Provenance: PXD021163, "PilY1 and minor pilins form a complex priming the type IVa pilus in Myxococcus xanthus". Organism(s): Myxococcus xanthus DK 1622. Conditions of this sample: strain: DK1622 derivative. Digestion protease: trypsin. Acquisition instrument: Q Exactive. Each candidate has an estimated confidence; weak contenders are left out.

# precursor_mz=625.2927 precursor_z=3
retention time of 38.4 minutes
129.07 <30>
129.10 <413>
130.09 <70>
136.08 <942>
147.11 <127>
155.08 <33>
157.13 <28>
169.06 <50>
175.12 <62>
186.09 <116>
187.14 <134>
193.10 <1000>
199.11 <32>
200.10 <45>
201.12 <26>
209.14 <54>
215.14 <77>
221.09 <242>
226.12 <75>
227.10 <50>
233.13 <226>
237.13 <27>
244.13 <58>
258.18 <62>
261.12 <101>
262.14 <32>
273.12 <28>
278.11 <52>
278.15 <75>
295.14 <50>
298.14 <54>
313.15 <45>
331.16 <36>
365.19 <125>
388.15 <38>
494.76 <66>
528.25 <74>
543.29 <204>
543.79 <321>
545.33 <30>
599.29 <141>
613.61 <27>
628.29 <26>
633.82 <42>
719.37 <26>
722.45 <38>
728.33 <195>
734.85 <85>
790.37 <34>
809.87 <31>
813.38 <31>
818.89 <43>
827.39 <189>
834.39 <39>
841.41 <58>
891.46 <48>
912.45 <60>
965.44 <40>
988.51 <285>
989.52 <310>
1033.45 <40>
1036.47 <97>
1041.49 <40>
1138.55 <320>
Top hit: GYGQSDKPEAIEAYSMK (firm)
Modified residues: none
Theoretical neutral mass: 1872.8564 Da
Mass error: -0.1 ppm
Bond coverage: 14 of 16
Taxon: Myxococcus xanthus
Observed mass: 1872.856 Da
Residues the ladder does not order: G1-Y2, S5-D6
Marked peaks: [(193.10, "a2"), (136.08, "imm Y"), (129.10, "y1-H2O"), (1138.55, "y10"), (221.09, "b2"), (728.33, "y6"), (827.39, "y15++"), (599.29, "y5"), (147.11, "y1"), (365.19, "y3"), (186.09, "internal-GQ"), (261.12, "y2-NH3"), (734.85, "y13++"), (278.15, "y2"), (528.25, "y4"), (130.09, "y1-NH3"), (912.45, "y8"), (841.41, "y7"), (244.13, "internal-DK"), (298.14, "internal-PEA"), (278.11, "b3"), (227.10, "internal-PE"), (313.15, "internal-SDK-H2O"), (818.89, "y15-NH3++"), (633.82, "y11++"), (1041.49, "y9"), (1033.45, "b10"), (388.15, "internal-GQSD"), (331.16, "internal-SDK"), (790.37, "y14-NH3++"), (199.11, "internal-PE-CO"), (273.12, "internal-GQS")]
Probably co-isolated: TIAMDSTEGLGR/2 at m/z 625.80, with y1 175.12, b2 215.14, y7 719.37, y8 834.39, y9 965.44, y10 1036.47